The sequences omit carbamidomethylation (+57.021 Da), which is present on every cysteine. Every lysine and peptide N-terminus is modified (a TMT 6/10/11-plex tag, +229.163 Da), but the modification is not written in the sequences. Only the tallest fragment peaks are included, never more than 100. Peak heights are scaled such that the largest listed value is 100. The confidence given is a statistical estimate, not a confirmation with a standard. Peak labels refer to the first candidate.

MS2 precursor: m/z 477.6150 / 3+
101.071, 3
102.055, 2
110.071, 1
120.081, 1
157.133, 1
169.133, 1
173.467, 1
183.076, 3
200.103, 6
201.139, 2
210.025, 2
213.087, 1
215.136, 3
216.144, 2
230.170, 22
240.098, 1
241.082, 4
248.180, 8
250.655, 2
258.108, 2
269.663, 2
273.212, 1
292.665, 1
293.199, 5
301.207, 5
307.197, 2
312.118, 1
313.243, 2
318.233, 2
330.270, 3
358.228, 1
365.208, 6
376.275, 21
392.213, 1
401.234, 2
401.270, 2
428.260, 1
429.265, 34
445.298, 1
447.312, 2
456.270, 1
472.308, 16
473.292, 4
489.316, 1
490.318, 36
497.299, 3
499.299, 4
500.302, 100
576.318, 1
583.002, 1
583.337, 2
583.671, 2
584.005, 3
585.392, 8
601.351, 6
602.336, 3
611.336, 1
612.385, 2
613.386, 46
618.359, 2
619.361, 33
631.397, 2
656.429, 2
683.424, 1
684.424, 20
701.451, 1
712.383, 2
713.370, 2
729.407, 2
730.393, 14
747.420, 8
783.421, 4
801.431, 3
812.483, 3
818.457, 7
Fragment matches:
y1 +K: 376.275
y2 +N: 490.318
y3 +E: 619.361
y4 +Q: 747.420
y5 +A: 818.457
b1 +A: 301.207
b2 +Q: 429.265
b3 +A: 500.302
b4 +I: 613.386
b5 +A: 684.424
b6 +Q: 812.483
y2-NH3: 473.292
y3-H2O: 601.351
y3-NH3: 602.336
y4-H2O: 729.407
y4-NH3: 730.393
y4-H2O²⁺: 365.208
y5-NH3: 801.431
a1: 273.212
a2: 401.270
a3: 472.308
a4: 585.392
a5: 656.429
int. QA: 200.103
int. QE-H2O: 240.098
int. QE: 258.108
Imm-Q: 101.071
Imm-E: 102.055
intact tag: 230.170
Matches:
* AQAIAQENK | 0.99
Mods: only the fixed ones
Mass error: -4.4 ppm
Explained intensity: 81%
Bond coverage: 8 of 8
Source protein: methylcrotonoyl-CoA carboxylase (CTHT_0013320, G0S1E6)
Neutral mass: 1429.823 Da

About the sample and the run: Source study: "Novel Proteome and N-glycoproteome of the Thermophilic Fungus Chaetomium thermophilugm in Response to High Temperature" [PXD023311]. The sample was taken from Thermochaetoides thermophila. The sample: strain: CGMCC 3.17990; material: mycelium; medium: CCM medium; time: 3 days growth; temperature: 30, 50 and 55 °C mixed in one TMT set; fraction: 17. Digestion of the proteins employed trypsin. Spectra were acquired by HCD fragmentation; the instrument was Q Exactive Plus.